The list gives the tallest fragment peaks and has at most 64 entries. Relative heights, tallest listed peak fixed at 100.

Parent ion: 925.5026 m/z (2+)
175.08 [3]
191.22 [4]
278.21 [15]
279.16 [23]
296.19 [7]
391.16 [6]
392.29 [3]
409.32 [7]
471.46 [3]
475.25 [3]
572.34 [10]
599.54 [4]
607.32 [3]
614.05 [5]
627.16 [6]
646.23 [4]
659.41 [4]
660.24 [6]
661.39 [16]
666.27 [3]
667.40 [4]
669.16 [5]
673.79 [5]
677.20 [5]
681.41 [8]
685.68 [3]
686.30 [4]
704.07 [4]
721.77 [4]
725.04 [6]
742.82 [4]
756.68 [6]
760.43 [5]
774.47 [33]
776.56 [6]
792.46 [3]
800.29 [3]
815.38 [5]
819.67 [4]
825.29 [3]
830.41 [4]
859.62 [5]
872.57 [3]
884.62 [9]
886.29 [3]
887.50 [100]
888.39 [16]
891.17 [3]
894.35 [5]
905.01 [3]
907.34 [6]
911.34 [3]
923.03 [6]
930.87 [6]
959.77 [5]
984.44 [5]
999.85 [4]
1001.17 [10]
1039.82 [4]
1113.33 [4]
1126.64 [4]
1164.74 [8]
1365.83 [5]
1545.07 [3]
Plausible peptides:
1. [+229.1629]-QMGDLLPPTIYIPY (prob. 55%)
2. another sequence or form (prob. 45%)
Observed mass: 1848.991 Da
Peaks accounted for: 279.16 (y2), 661.39 (b4), 774.47 (b5), 887.50 (b6), 984.44 (b7), 1164.74 (b9-H2O), 859.62 (a6), 888.39 (b6+i)

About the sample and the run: The sample material stems from Homo sapiens. The protease here was trypsin. Instrument used: Orbitrap Fusion. Fragmentation used: HCD. Expect fragment mass errors of up to 0.5 m/z.